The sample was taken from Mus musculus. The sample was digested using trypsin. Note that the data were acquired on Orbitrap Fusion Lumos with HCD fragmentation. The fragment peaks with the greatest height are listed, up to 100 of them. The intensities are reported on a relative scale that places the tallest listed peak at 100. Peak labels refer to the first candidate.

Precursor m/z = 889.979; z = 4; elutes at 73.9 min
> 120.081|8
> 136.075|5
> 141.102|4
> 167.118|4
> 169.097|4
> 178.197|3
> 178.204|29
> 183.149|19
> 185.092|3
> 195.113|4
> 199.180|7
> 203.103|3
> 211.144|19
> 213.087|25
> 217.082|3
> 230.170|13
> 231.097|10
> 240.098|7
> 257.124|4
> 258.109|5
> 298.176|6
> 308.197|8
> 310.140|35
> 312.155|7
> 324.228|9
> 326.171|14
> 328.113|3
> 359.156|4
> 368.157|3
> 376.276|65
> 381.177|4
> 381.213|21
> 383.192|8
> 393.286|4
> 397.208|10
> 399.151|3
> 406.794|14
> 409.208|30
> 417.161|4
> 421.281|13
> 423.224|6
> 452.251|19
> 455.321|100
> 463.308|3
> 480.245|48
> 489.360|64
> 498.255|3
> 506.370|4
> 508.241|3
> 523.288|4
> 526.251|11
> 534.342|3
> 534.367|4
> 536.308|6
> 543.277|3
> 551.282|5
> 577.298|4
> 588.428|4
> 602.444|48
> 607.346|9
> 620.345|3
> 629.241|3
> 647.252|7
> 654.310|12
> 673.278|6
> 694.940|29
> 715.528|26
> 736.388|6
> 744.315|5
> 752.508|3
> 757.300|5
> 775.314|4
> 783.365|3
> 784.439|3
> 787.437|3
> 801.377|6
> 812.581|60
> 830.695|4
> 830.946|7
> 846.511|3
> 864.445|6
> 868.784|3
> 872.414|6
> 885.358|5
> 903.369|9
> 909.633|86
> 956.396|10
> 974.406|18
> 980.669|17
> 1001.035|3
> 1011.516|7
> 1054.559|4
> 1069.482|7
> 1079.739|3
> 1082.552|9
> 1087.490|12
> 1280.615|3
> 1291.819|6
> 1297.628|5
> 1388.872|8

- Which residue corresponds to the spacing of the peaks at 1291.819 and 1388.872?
  The two peaks differ by 97.053; this matches proline (P), residue mass 97.053.

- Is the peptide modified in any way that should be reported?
  Yes, it has a TMT 6/10/11-plex tag on K31.

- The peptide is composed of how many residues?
  31 residues in total.

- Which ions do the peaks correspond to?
  120.08: imm. F, 141.10: int(AP-CO), 167.12: int(PP-CO), 169.10: int(AP), 183.15: int(LP-CO), 195.11: int(PP), 203.10: a2, 211.14: int(LP), 213.09: b2-H2O, 217.08: int(DT), 230.17: tag ion, 231.10: b2, 240.10: int(EQ-H2O), 257.12: int(QQ), 258.11: int(EQ), 308.20: int(PLP), 310.14: int(PPD), 312.16: int(PDV), 324.23: int(LPL), 326.17: int(LPD), 359.16: int(TEQ), 376.28: y1, 381.18: int(APPD), 383.19: int(PDVA), 397.21: int(PDLA), 399.15: b4-H2O, 406.79: y5(2+), 409.21: int(PPDV), 417.16: b4, 421.28: int(LPLP), 423.22: int(PLPD), 455.32: y6(2+), 480.25: int(PPDVA), 489.36: y2, 526.25: int(PDLAE), 534.37: int(PPLLI), 536.31: int(PLPDL), 577.30: int(PPDVAP), 602.44: y3, 607.35: int(PLPDLA), 629.24: b6-H2O, 647.25: b6, 654.31: int(PDLAEQ), 694.94: y11(2+), 715.53: y4, 757.30: b7-H2O, 775.31: b7, 812.58: y5, 885.36: b8-H2O, 903.37: b8, 909.63: y6, 956.40: b9-H2O, 974.41: b9, 980.67: y7, 1069.48: b10-H2O, 1079.74: y8, 1087.49: b10, 1291.82: y10, 1297.63: b12, 1388.87: y11

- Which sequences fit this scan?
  {"TEADTEQQALPLPDLAEQFAPPDVAPPLLIK(tmt)": "very high"}

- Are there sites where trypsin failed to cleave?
  There are none.

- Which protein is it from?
  Phosphatidylinositol 3-kinase regulatory subunit alpha (Pik3r1, P26450), residues 104 to 134.